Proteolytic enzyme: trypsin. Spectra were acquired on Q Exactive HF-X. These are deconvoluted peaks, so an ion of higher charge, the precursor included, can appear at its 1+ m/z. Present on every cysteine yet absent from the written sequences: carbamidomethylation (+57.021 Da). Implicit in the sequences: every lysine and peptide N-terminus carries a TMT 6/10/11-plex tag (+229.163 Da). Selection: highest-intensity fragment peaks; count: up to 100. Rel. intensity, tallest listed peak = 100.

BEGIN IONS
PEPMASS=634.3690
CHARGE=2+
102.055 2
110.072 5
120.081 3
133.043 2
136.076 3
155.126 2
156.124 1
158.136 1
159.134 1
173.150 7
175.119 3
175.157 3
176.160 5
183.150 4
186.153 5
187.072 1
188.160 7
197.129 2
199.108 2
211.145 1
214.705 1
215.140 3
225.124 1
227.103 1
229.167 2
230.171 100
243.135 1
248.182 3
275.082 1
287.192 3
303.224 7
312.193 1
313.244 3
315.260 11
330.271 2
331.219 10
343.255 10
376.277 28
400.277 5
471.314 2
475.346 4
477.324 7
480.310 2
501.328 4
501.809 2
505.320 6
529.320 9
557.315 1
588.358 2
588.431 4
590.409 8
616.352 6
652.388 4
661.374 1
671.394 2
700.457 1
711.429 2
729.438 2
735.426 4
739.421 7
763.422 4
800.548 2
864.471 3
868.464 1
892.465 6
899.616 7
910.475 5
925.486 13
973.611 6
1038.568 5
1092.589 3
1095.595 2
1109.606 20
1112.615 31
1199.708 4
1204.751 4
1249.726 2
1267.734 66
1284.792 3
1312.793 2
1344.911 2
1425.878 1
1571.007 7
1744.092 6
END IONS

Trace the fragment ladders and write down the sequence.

Precursor m/z 634.3690, charge 2+, neutral mass 1266.723 Da.

y series | from C-terminus | start H2O + H+ (19.018):
y1 376.277: +357.259 = K(+229.16)
y2 505.320: +129.043 = E
y3 652.388: +147.068 = F
y4 739.421: +87.033 = S
y5 868.464: +129.043 = E
y6 925.486: +57.022 = G
Last y ion to MH+: 342.24 = L/I with the terminal +229.16

We read the b series from the N-terminus, starting from a proton (1.007):
b1 343.255: +342.248 = L/I with the terminal +229.16
b2 400.277: +57.022 = G
b3 529.320: +129.043 = E
b4 616.352: +87.032 = S
b5 763.422: +147.070 = F
b6 892.465: +129.043 = E
Mass difference, last b ion to MH+ minus H2O: 357.26 = K(+229.16)

The peptide matched here is LGESFEK; its mass is calculated as 1266.723 Da. The steps do not tell L from I, so the letters chosen there are not shown by the ladders.

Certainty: high, 99%
Peak annotations: 102.055 [immonium E]; 120.081 [immonium F]; 230.171 [intact tag]; 315.260 [a1]; 343.255 [b1]; 376.277 [y1]; 400.277 [b2]; 501.328 [a3]; 505.320 [y2]; 529.320 [b3]; 588.358 [a4]; 616.352 [b4]; 652.388 [y3]; 735.426 [a5]; 739.421 [y4]; 763.422 [b5]; 864.471 [a6]; 868.464 [y5]; 892.465 [b6]; 925.486 [y6]; 1267.734 [prec]